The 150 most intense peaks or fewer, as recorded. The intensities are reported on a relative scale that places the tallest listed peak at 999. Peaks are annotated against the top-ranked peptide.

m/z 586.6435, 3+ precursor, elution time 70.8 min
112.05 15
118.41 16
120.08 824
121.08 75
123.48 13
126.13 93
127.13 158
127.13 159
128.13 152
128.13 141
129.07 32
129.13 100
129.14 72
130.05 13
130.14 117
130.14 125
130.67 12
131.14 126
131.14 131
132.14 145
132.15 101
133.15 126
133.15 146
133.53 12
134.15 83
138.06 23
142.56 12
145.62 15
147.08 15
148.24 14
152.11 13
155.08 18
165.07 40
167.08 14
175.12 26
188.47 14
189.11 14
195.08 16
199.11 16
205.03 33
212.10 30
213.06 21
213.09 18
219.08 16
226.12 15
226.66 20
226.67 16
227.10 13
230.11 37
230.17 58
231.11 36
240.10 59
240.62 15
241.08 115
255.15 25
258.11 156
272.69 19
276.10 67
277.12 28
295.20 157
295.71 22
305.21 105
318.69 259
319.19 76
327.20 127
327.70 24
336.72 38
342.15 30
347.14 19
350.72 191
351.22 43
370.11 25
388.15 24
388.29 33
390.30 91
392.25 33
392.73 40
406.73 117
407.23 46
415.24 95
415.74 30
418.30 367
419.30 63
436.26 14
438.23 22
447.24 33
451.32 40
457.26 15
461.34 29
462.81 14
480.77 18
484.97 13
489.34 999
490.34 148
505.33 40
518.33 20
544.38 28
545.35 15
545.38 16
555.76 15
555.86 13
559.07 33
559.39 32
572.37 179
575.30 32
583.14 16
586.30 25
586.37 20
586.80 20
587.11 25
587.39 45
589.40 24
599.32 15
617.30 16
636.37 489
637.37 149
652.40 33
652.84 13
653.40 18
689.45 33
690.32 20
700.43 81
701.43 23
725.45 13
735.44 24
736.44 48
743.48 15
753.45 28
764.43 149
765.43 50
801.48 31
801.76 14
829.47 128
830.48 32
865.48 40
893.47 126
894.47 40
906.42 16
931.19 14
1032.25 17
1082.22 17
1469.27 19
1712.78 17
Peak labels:
m/z 175.12: y_1
m/z 575.30: y_5
m/z 690.32: y_6
m/z 906.42: y_8
m/z 392.25: b_1
m/z 505.33: b_2
m/z 652.40: b_3
m/z 753.45: b_4
m/z 255.15: y_2-17
m/z 735.44: b_4-18
m/z 725.45: a_4
m/z 120.08: F immonium
m/z 305.21: whole tag
m/z 126.13: reporter ion
m/z 127.13: reporter ion
m/z 127.13: reporter ion
m/z 128.13: reporter ion
m/z 128.13: reporter ion
m/z 129.13: reporter ion
m/z 129.14: reporter ion
m/z 130.14: reporter ion
m/z 130.14: reporter ion
m/z 131.14: reporter ion
m/z 131.14: reporter ion
m/z 132.14: reporter ion
m/z 132.15: reporter ion
m/z 133.15: reporter ion
m/z 133.15: reporter ion
m/z 134.15: reporter ion
m/z 121.08: F immonium M+1
What it could be:
#1 [TMTpro]-SIFTVCLDATMPR (0.98)
Modifications: a TMTpro tag on the N-terminus
Calculated mass: 1756.9177 Da
Precursor mass error: -5.1 ppm
Intensity explained: 33%
Cleavages seen: 8 of 12
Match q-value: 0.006
Taxon: Homo sapiens
Precursor neutral mass: 1756.909 Da
Order taken from the database: C6-L7, A9-P12

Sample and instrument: Organism: Homo sapiens. Protein digestion was performed with trypsin. Instrument used: Orbitrap Exploris 480. Fragmentation used: HCD.